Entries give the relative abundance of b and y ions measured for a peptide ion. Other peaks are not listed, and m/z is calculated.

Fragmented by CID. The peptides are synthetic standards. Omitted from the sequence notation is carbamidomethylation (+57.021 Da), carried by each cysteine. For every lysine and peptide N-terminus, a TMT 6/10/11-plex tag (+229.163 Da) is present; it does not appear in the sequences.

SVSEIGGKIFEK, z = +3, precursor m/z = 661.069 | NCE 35
[317.202,0.19] (b1)
[376.276,0.29] (y1)
[416.271,0.15] (b2)
[503.303,0.11] (b3)
[505.318,0.20] (y2)
[561.868,0.06] (y5^2+)
[590.379,0.18] (y6^2+)
[608.869,1.00] (b8^2+)
[618.889,0.67] (y7^2+)
[632.345,0.50] (b4)
[652.387,0.55] (y3)
[665.411,0.11] (b9^2+)
[675.431,0.68] (y8^2+)
[738.945,0.31] (b10^2+)
[739.953,0.20] (y9^2+)
[745.429,0.21] (b5)
[765.471,0.21] (y4)
[783.469,0.69] (y10^2+)
[802.451,0.12] (b6)
[803.466,0.59] (b11^2+)
[833.003,0.50] (y11^2+)
[859.472,0.04] (b7)
[1179.750,0.02] (y6)
[1216.730,0.01] (b8)
[1236.772,0.05] (y7)
[1478.898,0.01] (y9)
[1605.925,0.01] (b11)

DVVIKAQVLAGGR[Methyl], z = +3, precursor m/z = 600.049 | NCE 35
[189.135,0.05] (y1)
[303.178,0.05] (y3)
[345.197,0.37] (b1)
[357.716,0.01] (y7^2+)
[374.215,0.10] (y4)
[444.266,0.21] (b2)
[487.299,0.24] (y5)
[507.342,0.56] (b5^2+)
[542.860,0.24] (b6^2+)
[543.334,0.48] (b3)
[571.864,0.29] (y9^2+)
[586.367,0.22] (y6)
[606.889,0.76] (b7^2+)
[628.406,0.36] (y10^2+)
[656.418,1.00] (b4)
[677.940,0.40] (y11^2+)
[712.966,0.55] (b9^2+)
[714.426,0.24] (y7)
[727.474,0.87] (y12^2+)
[748.484,0.40] (b10^2+)
[776.995,0.31] (b11^2+)
[785.463,0.88] (y8)
[805.506,0.45] (b12^2+)
[1084.713,0.01] (b6)
[1142.721,0.03] (y9)
[1255.805,0.01] (y10)

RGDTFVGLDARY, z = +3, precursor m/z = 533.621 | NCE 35
[279.664,0.14] (b3^2+)
[330.187,0.01] (b4^2+)
[403.722,0.04] (b5^2+)
[409.219,0.33] (y3)
[453.256,0.05] (b6^2+)
[481.766,0.05] (b7^2+)
[524.246,0.02] (y4)
[538.309,0.01] (b8^2+)
[595.822,1.00] (b9^2+)
[631.341,0.01] (b10^2+)
[694.352,0.08] (y6)
[793.420,0.02] (y7)
[806.436,0.02] (b5)
[1041.536,0.04] (y9)

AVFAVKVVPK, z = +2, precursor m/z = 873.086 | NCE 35
[301.207,0.08] (b1)
[376.276,0.27] (y1)
[400.276,0.10] (b2)
[473.328,1.00] (y2)
[514.865,0.05] (y5^2+)
[537.857,0.15] (b6^2+)
[547.344,0.13] (b3)
[564.399,0.05] (y6^2+)
[572.397,0.17] (y3)
[587.392,0.22] (b7^2+)
[599.918,0.08] (y7^2+)
[618.381,0.21] (b4)
[636.926,0.33] (b8^2+)
[671.465,0.11] (y4)
[673.452,0.10] (y8^2+)
[685.452,0.02] (b9^2+)
[717.450,0.18] (b5)
[722.986,0.12] (y9^2+)
[1028.723,0.19] (y5)
[1074.708,0.30] (b6)
[1127.792,0.10] (y6)
[1173.776,0.40] (b7)
[1198.829,0.12] (y7)
[1272.844,0.79] (b8)
[1345.897,0.11] (y8)
[1369.897,0.01] (b9)
[1444.966,0.04] (y9)

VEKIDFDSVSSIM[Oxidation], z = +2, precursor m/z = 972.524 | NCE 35
[458.281,0.20] (b2)
[595.863,0.10] (b6^2+)
[639.302,0.10] (y6)
[653.376,1.00] (b7^2+)
[696.892,0.25] (b8^2+)
[743.887,0.10] (y11^2+)
[746.427,0.60] (b9^2+)
[754.329,0.15] (y7)
[789.943,0.45] (b10^2+)
[808.408,0.05] (y12^2+)
[815.539,0.35] (b3)
[833.459,0.85] (b11^2+)
[890.001,1.00] (b12^2+)
[901.397,0.20] (y8)
[928.623,0.45] (b4)
[1043.650,0.50] (b5)
[1129.508,0.10] (y10)
[1190.719,0.10] (b6)
[1305.745,0.25] (b7)
[1486.766,0.10] (y11)
[1491.846,0.15] (b9)

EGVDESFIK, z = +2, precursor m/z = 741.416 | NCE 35
[359.213,0.15] (b1)
[376.276,0.29] (y1)
[416.234,0.10] (b2)
[489.360,0.15] (y2)
[515.303,0.15] (b3)
[533.803,0.01] (y7^2+)
[630.330,1.00] (b4)
[636.428,0.11] (y3)
[723.460,0.31] (y4)
[759.372,0.18] (b5)
[846.404,0.10] (b6)
[852.503,0.79] (y5)
[967.530,0.24] (y6)
[993.473,0.20] (b7)
[1066.598,0.04] (y7)
[1106.557,0.26] (b8)
[1123.620,0.26] (y8)

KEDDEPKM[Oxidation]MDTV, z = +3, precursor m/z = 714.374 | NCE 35
[358.739,0.09] (b2^2+)
[416.252,0.61] (b3^2+)
[473.766,1.00] (b4^2+)
[533.777,0.04] (y7^2+)
[538.287,0.43] (b5^2+)
[586.814,0.07] (b6^2+)
[587.428,0.09] (b1)
[598.299,0.13] (y8^2+)
[612.237,0.02] (y5)
[655.812,0.37] (y9^2+)
[765.443,0.11] (b7^2+)
[831.498,0.09] (b3)
[838.960,0.02] (b8^2+)
[904.480,0.04] (b9^2+)
[946.525,0.07] (b4)
[961.994,0.24] (b10^2+)
[969.495,0.02] (y6)
[1066.547,0.11] (y7)
[1075.567,0.07] (b5)
[1195.590,0.17] (y8)
[1310.617,0.09] (y9)

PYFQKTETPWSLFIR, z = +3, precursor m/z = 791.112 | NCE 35
[435.271,0.05] (y3)
[490.286,0.12] (b2)
[548.355,0.10] (y4)
[561.839,0.31] (b5^2+)
[612.363,0.21] (b6^2+)
[635.388,0.19] (y5)
[637.355,0.17] (b3)
[676.884,1.00] (b7^2+)
[727.408,0.86] (b8^2+)
[765.413,0.17] (b4)
[775.935,0.45] (b9^2+)
[803.961,0.17] (y11^2+)
[821.467,0.17] (y6)
[867.991,0.24] (y12^2+)
[868.974,0.31] (b10^2+)
[912.490,0.38] (b11^2+)
[918.520,0.57] (y7)
[941.525,0.17] (y13^2+)
[969.032,0.33] (b12^2+)
[1019.567,0.45] (y8)
[1023.057,0.19] (y14^2+)
[1042.567,0.50] (b13^2+)
[1099.109,0.45] (b14^2+)
[1122.671,0.05] (b5)
[1148.610,0.14] (y9)
[1249.658,0.17] (y10)
[1352.761,0.05] (b7)
[1453.809,0.05] (b8)